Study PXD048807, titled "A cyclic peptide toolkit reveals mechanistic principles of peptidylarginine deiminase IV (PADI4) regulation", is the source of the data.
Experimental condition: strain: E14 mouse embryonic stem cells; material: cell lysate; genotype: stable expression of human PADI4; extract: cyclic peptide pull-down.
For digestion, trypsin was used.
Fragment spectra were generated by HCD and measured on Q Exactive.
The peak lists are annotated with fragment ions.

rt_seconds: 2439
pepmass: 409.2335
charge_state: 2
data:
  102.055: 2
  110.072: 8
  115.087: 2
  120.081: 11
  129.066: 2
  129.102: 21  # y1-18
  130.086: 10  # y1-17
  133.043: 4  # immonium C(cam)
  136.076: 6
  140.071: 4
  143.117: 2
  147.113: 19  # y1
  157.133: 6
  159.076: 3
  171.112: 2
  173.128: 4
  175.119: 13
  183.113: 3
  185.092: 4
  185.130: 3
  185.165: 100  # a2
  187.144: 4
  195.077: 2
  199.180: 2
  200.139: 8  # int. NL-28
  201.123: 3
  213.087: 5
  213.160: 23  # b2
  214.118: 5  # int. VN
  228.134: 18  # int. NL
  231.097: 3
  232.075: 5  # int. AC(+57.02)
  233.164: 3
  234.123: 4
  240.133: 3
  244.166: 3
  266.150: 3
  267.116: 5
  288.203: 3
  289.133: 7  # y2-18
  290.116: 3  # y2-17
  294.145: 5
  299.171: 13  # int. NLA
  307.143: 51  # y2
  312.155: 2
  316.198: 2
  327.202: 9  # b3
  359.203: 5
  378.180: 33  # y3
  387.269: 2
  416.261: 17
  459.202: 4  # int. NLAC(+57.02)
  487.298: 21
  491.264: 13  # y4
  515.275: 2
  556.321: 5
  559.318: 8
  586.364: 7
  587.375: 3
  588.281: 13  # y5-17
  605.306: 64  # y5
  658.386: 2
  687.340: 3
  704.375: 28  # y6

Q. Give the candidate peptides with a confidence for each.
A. IVNLAC(+57.02)K, 99%

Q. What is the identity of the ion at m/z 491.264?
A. Peak at m/z 491.264, assigned y4: the last 4 residues (LACK), charge 1+.